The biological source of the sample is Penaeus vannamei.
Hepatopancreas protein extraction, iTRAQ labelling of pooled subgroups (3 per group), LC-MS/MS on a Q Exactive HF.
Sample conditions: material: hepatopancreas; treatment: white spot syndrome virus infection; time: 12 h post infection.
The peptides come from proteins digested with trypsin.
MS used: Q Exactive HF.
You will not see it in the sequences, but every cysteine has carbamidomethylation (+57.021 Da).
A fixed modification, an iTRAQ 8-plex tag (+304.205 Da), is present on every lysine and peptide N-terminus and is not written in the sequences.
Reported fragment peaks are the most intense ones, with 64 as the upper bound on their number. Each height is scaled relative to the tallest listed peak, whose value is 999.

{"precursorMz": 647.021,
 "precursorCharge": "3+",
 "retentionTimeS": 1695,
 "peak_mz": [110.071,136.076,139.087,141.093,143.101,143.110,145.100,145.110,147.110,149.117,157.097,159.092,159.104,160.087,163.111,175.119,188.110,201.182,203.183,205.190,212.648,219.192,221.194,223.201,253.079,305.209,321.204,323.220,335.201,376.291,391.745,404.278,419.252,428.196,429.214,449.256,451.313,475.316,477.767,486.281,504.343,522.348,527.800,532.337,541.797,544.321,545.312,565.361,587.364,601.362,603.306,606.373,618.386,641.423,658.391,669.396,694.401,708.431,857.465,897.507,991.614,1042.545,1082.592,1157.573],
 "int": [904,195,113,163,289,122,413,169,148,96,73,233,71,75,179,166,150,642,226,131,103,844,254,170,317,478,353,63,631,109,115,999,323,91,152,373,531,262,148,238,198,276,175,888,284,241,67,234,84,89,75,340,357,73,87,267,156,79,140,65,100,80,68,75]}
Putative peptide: NLHIDGQYENK [confident, 99%]
Theoretical neutral mass: 1938.0420 Da
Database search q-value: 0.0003
Order taken from the database: none
Peak identities: 110.071 H immonium | 136.076 Y immonium | 305.209 tag ion | 335.201 b3++ | 391.745 b4++ | 419.252 b1+ | 449.256 b5++ | 451.313 y1+ | 477.767 b6++ | 504.343 a2+ | 532.337 b2+ | 541.797 b7++ | 565.361 y2+ | 669.396 b3+ | 694.401 y3+ | 857.465 y4+ | 897.507 b5+ | 1042.545 y6+ | 1082.592 b7+ | 1157.573 y7+